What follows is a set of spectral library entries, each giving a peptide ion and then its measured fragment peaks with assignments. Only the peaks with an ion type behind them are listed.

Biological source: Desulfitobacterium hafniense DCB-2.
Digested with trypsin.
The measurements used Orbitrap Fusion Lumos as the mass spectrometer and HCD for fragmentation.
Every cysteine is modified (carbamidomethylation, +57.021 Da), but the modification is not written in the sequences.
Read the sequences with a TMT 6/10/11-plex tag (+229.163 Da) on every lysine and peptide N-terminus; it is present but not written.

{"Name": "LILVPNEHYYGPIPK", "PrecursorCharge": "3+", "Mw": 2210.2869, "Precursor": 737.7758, "mz_array": [102.0553, 110.0717, 136.0763, 212.1038, 227.1750, 230.1712, 249.0994, 267.1099, 273.1358, 301.1316, 315.2610, 341.1472, 343.2563, 376.2769, 381.1530, 430.1726, 456.3413, 473.3314, 478.2072, 541.4299, 569.4258, 573.3511, 586.4124, 640.4984, 654.8819, 668.4948, 683.4691, 740.4897, 879.5900, 903.5547, 980.6386, 1008.6340, 1066.6177], "intensity_array": [1.6, 50.5, 4.3, 9.9, 2.1, 15.3, 3.0, 6.9, 4.0, 5.7, 5.9, 12.7, 12.8, 5.5, 3.0, 2.5, 22.6, 100.0, 7.2, 4.6, 43.6, 15.5, 2.2, 5.2, 4.5, 77.0, 9.4, 16.4, 8.4, 17.7, 3.1, 37.8, 8.1], "ann": ["immonium E", "immonium H", "immonium Y", "int PN", "int IL", "cleaved tag", "int EH-H2O", "int EH", "int HY-CO", "int HY", "a1", "int PNE", "b1", "y1", "int NEH", "int EHY", "b2", "y2", "int PNEH", "a3", "b3", "b8 2+", "y3", "a4", "b9 2+", "b4", "y4", "y5", "b6", "y6", "a7", "b7", "y7"]}
Confidence: 0.99

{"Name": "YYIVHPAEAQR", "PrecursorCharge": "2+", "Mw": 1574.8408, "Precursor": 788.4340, "mz_array": [110.0718, 136.0765, 141.1030, 158.0932, 169.0980, 175.1198, 183.0775, 200.1038, 201.0884, 209.1404, 230.1713, 235.1202, 237.1363, 277.1566, 286.1526, 298.1415, 303.1791, 329.1480, 357.1899, 365.2407, 369.1786, 374.2166, 393.2357, 435.2020, 453.2606, 497.2378, 503.2588, 528.3049, 537.3039, 556.2999, 574.2966, 601.8264, 637.3461, 641.3893, 654.3237, 669.3848, 671.3502, 740.4582, 768.4531, 779.4228, 779.9174, 790.3940, 791.3835, 808.4094, 877.5160, 905.5125, 907.4782, 1002.5611, 1003.5334, 1020.5626, 1183.6257, 1202.6475], "intensity_array": [32.7, 4.5, 7.2, 6.3, 15.8, 37.2, 4.2, 7.7, 3.0, 3.7, 90.3, 14.6, 5.5, 4.0, 9.2, 26.3, 4.6, 3.5, 7.0, 39.5, 18.7, 41.9, 75.6, 2.7, 10.7, 14.6, 5.4, 25.9, 4.7, 100.0, 5.2, 12.8, 6.3, 22.0, 25.4, 92.5, 73.8, 10.0, 99.1, 3.2, 6.9, 3.2, 10.0, 43.0, 12.9, 31.7, 39.2, 3.6, 4.4, 40.8, 49.1, 4.8], "ann": ["immonium H", "immonium Y", "int PA-CO", "y1-NH3", "int PA", "y1", "int AE-H2O", "int AQ", "int AE", "int VH-CO", "cleaved tag", "int HP", "int VH", "int YI", "y2-NH3", "int PAE", "y2", "int EAQ", "y3-NH3", "a1", "int PAEA", "y3", "b1", "int HPAE", "b5 2+", "int PAEAQ", "y4", "a2", "b7 2+", "b2", "y5", "b8 2+", "b9 2+", "a3", "y6-NH3", "b3", "y6", "a4", "b4", "p-H2O 2+", "p-NH3 2+", "y7-H2O", "y7-NH3", "y7", "a5", "b5", "y8", "b6", "y9-NH3", "y9", "y10", "b8"]}
Confidence: 0.99

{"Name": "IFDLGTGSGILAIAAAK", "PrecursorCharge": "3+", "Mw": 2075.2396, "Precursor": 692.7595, "mz_array": [120.0814, 230.1714, 256.1670, 298.2143, 376.2787, 447.3163, 490.3229, 518.3533, 589.3910, 605.3534, 702.4754, 718.4380, 773.5111, 775.4609, 876.5081, 933.5328, 1020.5606, 1059.5732, 1077.5835, 1190.6674, 1303.7555], "intensity_array": [8.1, 33.1, 7.9, 7.7, 42.7, 48.7, 7.8, 74.7, 65.1, 28.2, 32.8, 21.9, 15.1, 29.5, 12.3, 11.2, 12.0, 12.2, 100.0, 41.1, 13.5], "ann": ["immonium F", "cleaved tag", "int AIA", "int ILA", "y1", "y2", "b2", "y3", "y4", "b3", "y5", "b4", "y6", "b5", "b6", "b7", "b8", "b9-H2O", "b9", "b10", "b11"]}
Confidence: 0.99

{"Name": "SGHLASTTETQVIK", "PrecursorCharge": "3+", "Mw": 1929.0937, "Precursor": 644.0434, "mz_array": [101.0719, 110.0723, 159.0779, 185.0938, 203.1045, 212.1049, 213.0889, 230.1157, 230.1723, 231.0997, 256.1475, 312.6902, 314.1377, 317.2053, 329.1852, 332.1484, 346.2324, 348.2092, 359.2530, 374.2277, 376.2797, 382.7202, 391.7256, 433.2447, 442.2499, 483.2928, 483.7689, 489.3649, 511.2880, 548.2907, 557.2959, 588.4343, 596.3779, 598.8152, 607.8232, 624.3730, 667.4155, 695.4106, 698.4821, 699.4674, 716.4940, 754.4480, 764.4330, 782.4433, 817.5424, 855.4966, 865.4811, 883.4921, 928.5745, 946.5855, 956.5461, 966.5293, 984.5404, 1047.6344, 1085.5881, 1113.5839, 1196.6205, 1214.6320], "intensity_array": [2.2, 5.7, 2.0, 5.1, 4.3, 2.3, 4.0, 9.8, 17.9, 5.9, 33.7, 35.4, 5.4, 3.4, 2.6, 2.2, 1.7, 37.2, 1.6, 14.9, 58.3, 22.3, 13.0, 10.7, 2.3, 21.9, 9.6, 75.1, 100.0, 6.5, 4.2, 40.9, 9.9, 8.0, 2.6, 32.0, 3.7, 30.3, 2.7, 11.2, 13.3, 4.2, 6.4, 10.8, 16.2, 2.5, 5.4, 5.4, 2.7, 6.1, 1.5, 3.5, 2.4, 3.5, 2.2, 4.4, 2.9, 1.6], "ann": ["immonium Q", "immonium H", "int AS", "int TT-H2O", "int TT", "int TQ-H2O", "int TE-H2O", "int TQ", "cleaved tag", "int TE", "b3 2+", "b4 2+", "int TTE-H2O", "b1", "int TQV", "int TTE", "a2", "b5 2+", "y1-NH3", "b2", "y1", "b6-H2O 2+", "b6 2+", "b7-H2O 2+", "b7 2+", "a3", "b8-H2O 2+", "y2", "b3", "b9-H2O 2+", "b9 2+", "y3", "a4", "b10-H2O 2+", "b10 2+", "b4", "a5", "b5", "y4-H2O", "y4-NH3", "y4", "a6", "b6-H2O", "b6", "y5", "a7", "b7-H2O", "b7", "y6-H2O", "y6", "a8", "b8-H2O", "b8", "y7", "a9", "b9", "b10-H2O", "b10"]}
Confidence: 0.99

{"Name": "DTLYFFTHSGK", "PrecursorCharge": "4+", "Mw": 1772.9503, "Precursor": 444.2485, "mz_array": [110.0719, 120.0815, 136.0765, 197.1045, 211.1201, 221.1047, 225.0996, 230.1716, 239.1153, 267.1508, 283.1459, 295.1464, 311.1408, 320.1945, 329.2000, 345.1998, 368.1751, 370.7191, 376.2786, 379.7245, 386.1850, 416.2761, 418.2529, 428.2375, 433.3002, 446.2481, 453.2596, 502.3216, 520.3329, 526.7925, 531.3382, 541.3215, 559.3328, 657.3925, 694.4006, 722.3969, 758.4407], "intensity_array": [41.9, 52.0, 100.0, 2.1, 3.4, 4.7, 8.4, 24.1, 12.2, 9.3, 9.9, 4.1, 5.2, 14.1, 30.6, 35.2, 1.9, 6.7, 11.7, 8.0, 2.7, 2.9, 29.6, 7.9, 32.8, 71.1, 2.4, 4.0, 73.2, 5.2, 14.8, 5.1, 36.4, 13.6, 4.3, 6.6, 6.7], "ann": ["immonium H", "immonium F", "immonium Y", "int HS-CO", "int TH-CO", "int TH-H2O", "int HS", "cleaved tag", "int TH", "int FF-CO", "int YF-CO", "int FF", "int YF", "y4-H2O 2+", "y4 2+", "b1", "int FTH-H2O", "y5-H2O 2+", "y1", "y5 2+", "int FTH", "y2-NH3", "a2", "b2-H2O", "y2", "b2", "y6 2+", "y3-H2O", "y3", "y7 2+", "a3", "b3-H2O", "b3", "y4", "a4", "b4", "y5"]}
Confidence: 0.99